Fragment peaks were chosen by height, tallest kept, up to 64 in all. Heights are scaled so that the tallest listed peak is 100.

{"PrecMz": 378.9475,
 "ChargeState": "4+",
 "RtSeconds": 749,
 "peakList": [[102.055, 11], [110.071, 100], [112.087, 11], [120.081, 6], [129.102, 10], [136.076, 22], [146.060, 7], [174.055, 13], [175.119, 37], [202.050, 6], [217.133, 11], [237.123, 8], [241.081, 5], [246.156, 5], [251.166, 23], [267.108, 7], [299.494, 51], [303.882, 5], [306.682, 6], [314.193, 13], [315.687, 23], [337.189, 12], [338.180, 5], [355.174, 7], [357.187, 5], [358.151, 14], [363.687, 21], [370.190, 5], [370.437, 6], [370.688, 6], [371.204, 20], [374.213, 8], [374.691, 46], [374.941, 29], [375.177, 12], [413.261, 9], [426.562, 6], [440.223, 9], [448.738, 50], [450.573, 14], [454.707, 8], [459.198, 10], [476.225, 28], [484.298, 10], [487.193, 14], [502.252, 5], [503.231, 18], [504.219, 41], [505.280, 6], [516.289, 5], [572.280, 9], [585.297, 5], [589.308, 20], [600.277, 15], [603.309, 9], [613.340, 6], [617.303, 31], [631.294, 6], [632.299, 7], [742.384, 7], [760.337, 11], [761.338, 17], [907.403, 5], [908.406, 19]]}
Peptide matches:
1. W(+31.99)RELHEEAVRR | 0.90
Chemical formula: C64H101N23O20 | Theoretical neutral mass: 1511.7593 Da | Mass error: +1.0 ppm | Species: Homo sapiens
Peaks accounted for: 175.119 is y1, 251.166 is y4++, 315.687 is y5++, 448.738 is y7++, 299.494 is y7+++, 505.280 is y8++, 337.189 is y8+++, 375.177 is b2, 504.219 is b3, 617.303 is b4, 314.193 is y2-NH3, 413.261 is y3-NH3, 484.298 is y4-NH3, 613.340 is y5-NH3, 306.682 is y5-H2O++, 742.384 is y6-NH3, 371.204 is y6-H2O++, 440.223 is y7-NH3++, 358.151 is b2-NH3, 487.193 is b3-NH3, 600.277 is b4-NH3, 476.225 is a3, 589.308 is a4, 374.691 is precursor-NH3++++, 267.108 is HE internal, 102.055 is immonium E, 110.071 is immonium H, 112.087 is immonium R-NH3, 374.941 is precursor-NH3++++ M+1

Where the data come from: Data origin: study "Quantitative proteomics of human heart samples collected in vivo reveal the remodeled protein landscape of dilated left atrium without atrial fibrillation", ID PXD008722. Biological source: Homo sapiens. Sample conditions: material: right atrium biopsy; clinical group: mitral valve regurgitation; fraction: 7. The digestion used trypsin. The spectra come from Q Exactive, and fragmentation was by HCD.